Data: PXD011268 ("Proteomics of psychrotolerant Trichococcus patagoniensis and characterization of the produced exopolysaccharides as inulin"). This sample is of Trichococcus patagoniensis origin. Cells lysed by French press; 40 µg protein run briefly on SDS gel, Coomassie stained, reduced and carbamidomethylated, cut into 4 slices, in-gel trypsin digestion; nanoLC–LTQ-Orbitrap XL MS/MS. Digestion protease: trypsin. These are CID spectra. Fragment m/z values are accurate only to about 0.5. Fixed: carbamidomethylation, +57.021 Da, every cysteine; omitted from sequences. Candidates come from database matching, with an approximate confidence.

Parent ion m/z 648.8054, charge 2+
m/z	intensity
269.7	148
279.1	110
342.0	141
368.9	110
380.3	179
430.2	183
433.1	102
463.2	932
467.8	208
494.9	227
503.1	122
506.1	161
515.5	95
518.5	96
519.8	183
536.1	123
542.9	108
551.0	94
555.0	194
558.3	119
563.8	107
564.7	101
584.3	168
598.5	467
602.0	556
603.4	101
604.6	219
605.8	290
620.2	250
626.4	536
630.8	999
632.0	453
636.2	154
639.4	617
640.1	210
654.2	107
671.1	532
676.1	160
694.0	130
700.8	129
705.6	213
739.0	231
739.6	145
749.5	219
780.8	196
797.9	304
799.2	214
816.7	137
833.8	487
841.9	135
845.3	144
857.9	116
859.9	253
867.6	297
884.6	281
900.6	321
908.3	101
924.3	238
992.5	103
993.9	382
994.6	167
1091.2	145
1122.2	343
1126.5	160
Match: GLDSGQLYCQR (near certain)
Mods: only the fixed ones
Error: +2.6 ppm
Share of listed intensity explained: 25%
Bond coverage: 7 of 10
Protein match: Uncharacterized protein (C8U37_10199, A0A2T5IR23)
Protein's organism: Trichococcus patagoniensis
Neutral mass: 1295.596 Da
Fragment annotation: {"y3": 463.2, "y4": 626.4, "y7": 924.3, "y9": 1126.5, "y9²⁺": 563.8, "b5": 430.2, "b6": 558.3, "b7": 671.1, "b10": 1122.2, "b7-NH3": 654.2, "parent-H2O²⁺": 639.4}